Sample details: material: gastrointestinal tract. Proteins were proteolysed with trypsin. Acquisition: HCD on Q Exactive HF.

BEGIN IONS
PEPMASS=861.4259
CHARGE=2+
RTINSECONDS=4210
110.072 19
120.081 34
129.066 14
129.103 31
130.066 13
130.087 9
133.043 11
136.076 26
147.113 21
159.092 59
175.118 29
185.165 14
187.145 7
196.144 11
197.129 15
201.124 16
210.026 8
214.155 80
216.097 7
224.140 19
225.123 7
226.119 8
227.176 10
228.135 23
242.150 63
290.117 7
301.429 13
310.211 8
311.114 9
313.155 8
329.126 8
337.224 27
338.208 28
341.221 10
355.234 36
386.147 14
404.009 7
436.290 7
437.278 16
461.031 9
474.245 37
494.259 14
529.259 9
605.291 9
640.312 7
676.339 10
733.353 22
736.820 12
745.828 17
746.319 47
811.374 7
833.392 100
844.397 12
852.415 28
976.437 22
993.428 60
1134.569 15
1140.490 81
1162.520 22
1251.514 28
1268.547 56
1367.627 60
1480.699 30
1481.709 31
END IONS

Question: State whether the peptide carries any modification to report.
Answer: Yep: carbamidomethylation on C7.

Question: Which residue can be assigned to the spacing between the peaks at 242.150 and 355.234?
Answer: The distance between the peaks is 113.084, which fits the residue mass of leucine or isoleucine (L/I), 113.084.

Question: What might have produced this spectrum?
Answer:
* QIIVQFC[Carbamidomethyl]PFDNNAR	0.99

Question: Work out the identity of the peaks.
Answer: 833.392 y7 | 1140.490 y9 | 214.155 a2 | 242.150 b2 | 993.428 y8 | 1367.627 y11 | 1268.547 y10 | 474.245 y4 | 355.234 b3 | 120.081 immonium F | 1481.709 y12 isotope | 1480.699 y12 | 175.118 y1 | 1251.514 y10-NH3 | 338.208 b3-NH3 | 852.415 parent-H2O++ | 337.224 b3-H2O | 228.135 int VQ | 224.140 b2-H2O | 437.278 b4-NH3 | 133.043 immonium C(cam) | 227.176 int II | 341.221 int IVQ | 225.123 b2-NH3 | 436.290 b4-H2O